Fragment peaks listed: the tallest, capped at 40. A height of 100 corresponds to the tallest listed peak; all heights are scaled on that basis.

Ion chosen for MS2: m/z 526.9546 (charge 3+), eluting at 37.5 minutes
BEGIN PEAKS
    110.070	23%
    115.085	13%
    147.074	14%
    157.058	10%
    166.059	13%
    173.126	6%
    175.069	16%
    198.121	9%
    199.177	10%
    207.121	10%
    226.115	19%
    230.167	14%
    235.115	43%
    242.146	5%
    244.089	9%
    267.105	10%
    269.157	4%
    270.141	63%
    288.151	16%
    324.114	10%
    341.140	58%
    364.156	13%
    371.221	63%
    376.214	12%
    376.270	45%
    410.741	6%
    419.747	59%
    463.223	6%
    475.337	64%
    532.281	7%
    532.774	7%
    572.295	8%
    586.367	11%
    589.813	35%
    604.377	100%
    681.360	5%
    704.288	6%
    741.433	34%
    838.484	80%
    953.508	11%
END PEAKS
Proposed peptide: SSIIPQDPHEVK(+229.16)
Estimated confidence: confident
Formula: C67[13C]4H116N17[15N]O22 | Monoisotopic mass: 1577.8616 Da | Error: -12.4 ppm | Protein: DmX-like protein 2 (Dmxl2, Q8BPN8) | Species: Mus musculus | Measured neutral mass: 1577.842 Da
Assignments:
BEGIN PEAKS
    110.070	23% = immonium H
    115.085	13% = ?
    147.074	14% = a2
    157.058	10% = b2-H2O
    166.059	13% = ?
    173.126	6% = ?
    175.069	16% = b2
    198.121	9% = int(PQ-CO)
    199.177	10% = ?
    207.121	10% = int(PH-CO)
    226.115	19% = int(PQ)
    230.167	14% = intact tag
    235.115	43% = int(PH)
    242.146	5% = ?
    244.089	9% = int(QD)
    267.105	10% = int(HE)
    269.157	4% = ?
    270.141	63% = b3-H2O
    288.151	16% = b3
    324.114	10% = ?
    341.140	58% = int(PQD)
    364.156	13% = int(PHE)
    371.221	63% = y4++
    376.214	12% = ?
    376.270	45% = y1
    410.741	6% = y5-H2O++
    419.747	59% = y5++
    463.223	6% = int(PHEV)
    475.337	64% = y2
    532.281	7% = y7-H2O++
    532.774	7% = y7-NH3++
    572.295	8% = ?
    586.367	11% = y3-H2O
    589.813	35% = y8++
    604.377	100% = y3
    681.360	5% = ?
    704.288	6% = int(PQDPHE)
    741.433	34% = y4
    838.484	80% = y5
    953.508	11% = y6
END PEAKS

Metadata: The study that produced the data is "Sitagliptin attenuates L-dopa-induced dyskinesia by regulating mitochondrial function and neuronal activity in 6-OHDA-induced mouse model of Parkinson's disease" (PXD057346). The origin of the sample is Mus musculus. Sample conditions: run type: fraction series; material: striatum; mixed conditions: vehicle + L-dopa and sitagliptin + L-dopa; fraction: fraction 01. The digest was prepared with trypsin. Fragmentation: HCD; instrument: Orbitrap Exploris 240.